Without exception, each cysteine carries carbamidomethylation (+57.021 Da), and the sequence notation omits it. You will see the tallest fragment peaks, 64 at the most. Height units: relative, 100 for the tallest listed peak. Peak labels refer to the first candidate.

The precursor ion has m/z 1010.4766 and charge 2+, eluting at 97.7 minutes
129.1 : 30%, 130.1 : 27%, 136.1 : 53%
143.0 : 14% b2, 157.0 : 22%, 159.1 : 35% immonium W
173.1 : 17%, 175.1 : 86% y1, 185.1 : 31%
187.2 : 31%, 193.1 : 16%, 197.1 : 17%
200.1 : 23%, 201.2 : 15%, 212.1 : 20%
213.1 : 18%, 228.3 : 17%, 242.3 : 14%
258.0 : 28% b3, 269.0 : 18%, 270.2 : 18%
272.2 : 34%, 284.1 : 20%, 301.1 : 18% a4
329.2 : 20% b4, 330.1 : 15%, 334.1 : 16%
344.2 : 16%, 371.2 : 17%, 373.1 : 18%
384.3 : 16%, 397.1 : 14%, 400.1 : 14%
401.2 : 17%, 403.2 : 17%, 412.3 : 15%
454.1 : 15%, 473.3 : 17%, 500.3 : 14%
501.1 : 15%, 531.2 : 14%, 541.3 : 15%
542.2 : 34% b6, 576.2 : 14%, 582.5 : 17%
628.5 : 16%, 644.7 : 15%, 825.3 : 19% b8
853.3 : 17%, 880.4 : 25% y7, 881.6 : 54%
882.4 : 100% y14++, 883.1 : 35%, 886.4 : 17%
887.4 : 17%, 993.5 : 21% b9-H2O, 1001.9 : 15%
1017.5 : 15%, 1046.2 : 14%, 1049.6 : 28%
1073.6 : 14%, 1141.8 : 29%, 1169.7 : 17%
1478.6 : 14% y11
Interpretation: AADAGRPWWEWAATFER - high, 90%
Modified residues: none | Chemical formula: C94H126N26O25 | Calculated mass: 2018.9387 Da | Mass error: -0.0 ppm | Intensity explained: 29% | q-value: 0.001 | Order not shown by the fragments: G5-R6, P7-W8, W9-E10, W11-E16

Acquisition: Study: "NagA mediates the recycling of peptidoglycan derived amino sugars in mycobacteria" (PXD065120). The sample analysed here came from Mycolicibacterium smegmatis. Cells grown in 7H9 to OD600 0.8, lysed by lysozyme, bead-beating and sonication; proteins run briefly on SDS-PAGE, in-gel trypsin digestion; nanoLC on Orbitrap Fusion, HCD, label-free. Sample details: material: whole cells; medium: Middlebrook 7H9; time: mid-exponential phase (OD600 0.8); genotype: nagA deletion mutant. Proteins were cut into peptides with trypsin. Run on Orbitrap Fusion. MS2 resolution: low (0.5 m/z tolerance).